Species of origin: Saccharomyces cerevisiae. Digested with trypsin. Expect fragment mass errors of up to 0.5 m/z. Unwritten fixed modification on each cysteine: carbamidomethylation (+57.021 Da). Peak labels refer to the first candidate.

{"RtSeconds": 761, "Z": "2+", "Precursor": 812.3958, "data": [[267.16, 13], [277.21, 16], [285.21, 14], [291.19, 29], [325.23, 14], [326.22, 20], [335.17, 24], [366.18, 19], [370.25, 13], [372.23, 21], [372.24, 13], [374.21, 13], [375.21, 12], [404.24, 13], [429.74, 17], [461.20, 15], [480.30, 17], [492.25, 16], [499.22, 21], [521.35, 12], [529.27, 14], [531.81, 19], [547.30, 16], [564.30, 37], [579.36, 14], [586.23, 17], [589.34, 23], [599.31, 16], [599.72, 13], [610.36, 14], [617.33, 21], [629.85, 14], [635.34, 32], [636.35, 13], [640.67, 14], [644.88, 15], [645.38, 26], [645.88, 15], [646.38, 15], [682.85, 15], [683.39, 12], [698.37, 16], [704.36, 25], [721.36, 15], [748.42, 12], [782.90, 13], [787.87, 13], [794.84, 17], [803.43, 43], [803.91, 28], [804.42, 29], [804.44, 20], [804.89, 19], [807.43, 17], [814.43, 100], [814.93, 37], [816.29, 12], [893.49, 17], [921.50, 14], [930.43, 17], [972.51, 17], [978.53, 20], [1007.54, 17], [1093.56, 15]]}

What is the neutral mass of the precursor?
Applying (m/z − 1.00728) × 2 yields 1622.777 Da.

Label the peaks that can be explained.
b(3)+ (375.21) | y(5)-NH3+ (547.30) | y(5)+ (564.30) | a(5)+ (589.34) | b(5)-H2O+ (599.31) | b(5)+ (617.33) | y(6)+ (635.34) | y(6)+ 13C (636.35) | y(13)++ (682.85) | b(6)+ (704.36) | y(7)+ (748.42) | parent-H2O++ (803.43) | b(9)-NH3+ (972.51) | y(10)+ (1007.54)

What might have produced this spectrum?
KMDEISTALAENSSK
P(correct): 99%

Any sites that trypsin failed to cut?
1, located after K1.

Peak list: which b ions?
b3, b5 and b6.